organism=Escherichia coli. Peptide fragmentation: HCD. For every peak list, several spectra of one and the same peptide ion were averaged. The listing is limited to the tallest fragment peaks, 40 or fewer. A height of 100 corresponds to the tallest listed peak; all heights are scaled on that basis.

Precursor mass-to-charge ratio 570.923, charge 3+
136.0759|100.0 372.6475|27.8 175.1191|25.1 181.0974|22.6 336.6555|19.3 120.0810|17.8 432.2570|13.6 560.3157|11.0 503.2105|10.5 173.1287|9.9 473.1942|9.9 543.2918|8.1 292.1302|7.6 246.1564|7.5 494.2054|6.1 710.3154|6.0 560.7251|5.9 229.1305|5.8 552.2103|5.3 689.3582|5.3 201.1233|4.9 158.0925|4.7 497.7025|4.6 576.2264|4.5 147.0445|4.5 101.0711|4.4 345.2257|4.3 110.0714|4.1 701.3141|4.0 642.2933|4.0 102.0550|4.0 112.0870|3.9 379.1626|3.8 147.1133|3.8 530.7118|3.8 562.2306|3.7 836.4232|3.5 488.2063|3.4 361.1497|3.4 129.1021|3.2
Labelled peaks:
y1 +R 175.1191
y2 +A 246.1564
y3 +V 345.2257
y4 +S 432.2570
y5 +Q 560.3157
y6 +E 689.3582
y7 +F 836.4232
y9²⁺ +D(k)M 560.7251
y12²⁺ +SLV 710.3154
b2 +YQ 292.1302
b3 +S 379.1626
y1-NH3 158.0925
y2-NH3 229.1305
y5-NH3 543.2918
y9-NH3²⁺ 552.2103
y12-H2O²⁺ 701.3141
b3-H2O 361.1497
internal-SL-CO 173.1287
internal-SL 201.1233
immonium Q 101.0711
immonium E 102.0550
immonium R-NH3 112.0870
immonium F 120.0810
immonium Y 136.0759
Best candidate: YQSLVDMFEQSVAR, carrying a potassium ion in place of a proton (+37.956 Da) at an undetermined site
Assignment confidence: 0.99
Species: Escherichia coli